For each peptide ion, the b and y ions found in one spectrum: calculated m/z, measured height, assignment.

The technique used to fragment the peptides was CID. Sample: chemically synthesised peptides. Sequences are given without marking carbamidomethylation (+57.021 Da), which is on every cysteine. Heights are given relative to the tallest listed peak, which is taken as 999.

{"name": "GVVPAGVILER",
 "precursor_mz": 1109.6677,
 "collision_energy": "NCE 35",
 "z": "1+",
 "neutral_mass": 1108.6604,
 "peaks": [[353.218, 38, "b4"], [417.246, 190, "y3"], [424.255, 139, "b5"], [481.277, 379, "b6"], [530.330, 215, "y4"], [580.345, 468, "b7"], [629.398, 114, "y5"], [686.420, 341, "y6"], [693.429, 480, "b8"], [757.457, 89, "y7"], [806.513, 266, "b9"], [854.509, 999, "y8"], [935.556, 417, "b10"], [953.578, 303, "y9"], [1052.646, 63, "y10"]]}

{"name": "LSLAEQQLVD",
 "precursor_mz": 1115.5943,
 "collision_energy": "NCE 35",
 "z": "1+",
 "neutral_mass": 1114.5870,
 "peaks": [[602.314, 30, "y5"], [642.346, 50, "b6"], [731.357, 10, "y6"], [770.404, 170, "b7"], [802.394, 20, "y7"], [883.488, 420, "b8"], [915.478, 40, "y8"], [982.557, 999, "b9"]]}

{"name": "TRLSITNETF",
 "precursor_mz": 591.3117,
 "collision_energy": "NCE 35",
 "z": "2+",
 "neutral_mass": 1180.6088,
 "peaks": [[258.156, 70, "b2"], [267.134, 220, "y2"], [371.240, 30, "b3"], [393.727, 10, "b7 2+"], [396.177, 40, "y3"], [458.272, 180, "b4"], [508.772, 999, "b9 2+"], [510.219, 80, "y4"], [571.356, 380, "b5"], [611.267, 180, "y5"], [672.404, 180, "b6"], [724.351, 50, "y6"], [786.447, 120, "b7"], [811.383, 20, "y7"], [915.489, 400, "b8"], [924.467, 80, "y8"], [1016.537, 280, "b9"]]}

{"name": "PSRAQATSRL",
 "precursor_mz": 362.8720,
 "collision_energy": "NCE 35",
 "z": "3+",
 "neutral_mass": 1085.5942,
 "peaks": [[238.645, 10, "y4 2+"], [270.648, 70, "b5 2+"], [306.167, 20, "b6 2+"], [341.193, 10, "b3"], [356.690, 40, "b7 2+"], [375.235, 70, "y3"], [451.762, 70, "y8 2+"], [476.283, 110, "y4"], [495.278, 999, "y9 2+"], [540.289, 20, "b5"], [547.320, 70, "y5"], [611.326, 10, "b6"]]}

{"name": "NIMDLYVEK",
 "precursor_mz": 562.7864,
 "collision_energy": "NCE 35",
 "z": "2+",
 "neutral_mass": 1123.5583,
 "peaks": [[228.134, 210, "b2"], [276.155, 10, "y2"], [359.175, 50, "b3"], [375.224, 50, "y3"], [474.202, 20, "b4"], [505.765, 30, "y8 2+"], [538.287, 60, "y4"], [587.286, 20, "b5"], [651.371, 40, "y5"], [750.349, 10, "b6"], [766.398, 160, "y6"], [849.417, 10, "b7"], [897.439, 999, "y7"]]}

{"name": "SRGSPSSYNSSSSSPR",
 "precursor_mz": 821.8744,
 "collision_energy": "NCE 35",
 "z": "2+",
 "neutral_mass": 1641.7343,
 "peaks": [[244.140, 119, "b2"], [272.172, 262, "y2"], [359.204, 71, "y3"], [388.194, 143, "b4"], [446.236, 119, "y4"], [468.712, 24, "b9 2+"], [485.247, 48, "b5"], [533.268, 166, "y5"], [555.744, 48, "b11 2+"], [572.279, 48, "b6"], [599.260, 48, "b12 2+"], [620.300, 404, "y6"], [628.281, 309, "y12 2+"], [659.311, 238, "b7"], [671.797, 95, "y13 2+"], [700.308, 71, "y14 2+"], [707.332, 428, "y7"], [936.417, 285, "b9"], [984.438, 452, "y9"], [1023.449, 143, "b10"], [1071.470, 452, "y10"], [1110.481, 143, "b11"], [1158.502, 166, "y11"], [1197.513, 166, "b12"], [1255.555, 856, "y12"], [1284.545, 214, "b13"], [1342.587, 214, "y13"], [1371.577, 523, "b14"], [1399.608, 999, "y14"], [1468.630, 119, "b15"]]}

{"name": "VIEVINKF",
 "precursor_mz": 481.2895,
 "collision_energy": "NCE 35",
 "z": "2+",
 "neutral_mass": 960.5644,
 "peaks": [[166.086, 310, "y1"], [213.160, 310, "b2"], [294.181, 40, "y2"], [310.692, 10, "y5 2+"], [342.202, 150, "b3"], [375.213, 30, "y6 2+"], [398.750, 400, "b7 2+"], [408.224, 430, "y3"], [431.755, 50, "y7 2+"], [441.271, 200, "b4"], [521.308, 230, "y4"], [554.355, 120, "b5"], [620.377, 260, "y5"], [668.398, 200, "b6"], [749.419, 999, "y6"], [796.493, 579, "b7"], [862.503, 20, "y7"]]}